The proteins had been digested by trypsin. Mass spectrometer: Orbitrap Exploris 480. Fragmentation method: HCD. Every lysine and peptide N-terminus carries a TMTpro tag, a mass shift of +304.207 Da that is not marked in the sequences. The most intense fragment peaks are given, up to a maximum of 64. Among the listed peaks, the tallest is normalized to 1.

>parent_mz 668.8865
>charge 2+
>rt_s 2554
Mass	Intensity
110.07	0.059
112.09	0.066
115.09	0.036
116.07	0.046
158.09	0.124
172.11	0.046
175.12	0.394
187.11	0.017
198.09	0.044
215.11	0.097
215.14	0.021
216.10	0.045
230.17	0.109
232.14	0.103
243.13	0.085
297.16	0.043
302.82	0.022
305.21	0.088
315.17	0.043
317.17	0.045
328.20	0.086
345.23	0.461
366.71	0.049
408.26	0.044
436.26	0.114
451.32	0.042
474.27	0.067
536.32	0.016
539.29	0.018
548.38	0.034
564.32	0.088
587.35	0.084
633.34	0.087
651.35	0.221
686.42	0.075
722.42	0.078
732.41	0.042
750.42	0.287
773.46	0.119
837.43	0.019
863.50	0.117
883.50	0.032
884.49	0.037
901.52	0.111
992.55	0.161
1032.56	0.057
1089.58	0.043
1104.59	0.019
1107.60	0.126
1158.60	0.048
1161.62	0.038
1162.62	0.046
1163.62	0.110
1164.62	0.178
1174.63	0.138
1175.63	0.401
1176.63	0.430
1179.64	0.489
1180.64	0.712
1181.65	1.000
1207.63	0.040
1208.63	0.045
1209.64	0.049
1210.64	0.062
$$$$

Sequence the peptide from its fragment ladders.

From precursor m/z 668.8865 and charge 2+, the neutral mass comes to 1335.758 Da.

y ladder from the C-terminus, baseline water + proton = 19.018:
y1 175.12: +156.10 = R
y2 232.14: +57.02 = G
y3 345.23: +113.09 = L/I
y4 474.27: +129.04 = E
y5 587.35: +113.08 = L/I
y6 686.42: +99.07 = V
y7 773.46: +87.04 = S
y8 901.52: +128.06 = Q
Step from the final y ion to the whole peptide (MH+): 435.25 = M with the terminal +304.21

b ions in order from the N-terminus, measured from a proton (1.007):
b1 436.26: +435.25 = M with the terminal +304.21
b2 564.32: +128.06 = Q
b3 651.35: +87.03 = S
b4 750.42: +99.07 = V
b5 863.50: +113.08 = L/I
b6 992.55: +129.05 = E
Delta (MH+ - H2O - last b): 326.21 = a gap, left open

The peptide assignment is MQSVIELGR, for which the calculated mass is 1335.751 Da. The masses do not tell L from I, so that choice is not read from the ladders.

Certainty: 0.99
Ions assigned: immonium R-NH3 = 112.09, y1-NH3 = 158.09, y1 = 175.12, y2-NH3 = 215.11, y2 = 232.14, internal QSV-H2O = 297.16, cleaved tag = 305.21, internal QSV = 315.17, y3-NH3 = 328.20, y3 = 345.23, a1 = 408.26, b1 = 436.26, y4 = 474.27, a2 = 536.32, b2 = 564.32, y5 = 587.35, b3-H2O = 633.34, b3 = 651.35, y6 = 686.42, a4 = 722.42, b4-H2O = 732.41, b4 = 750.42, y7 = 773.46, b5 = 863.50, y8-H2O = 883.50, y8-NH3 = 884.49, y8 = 901.52, b6 = 992.55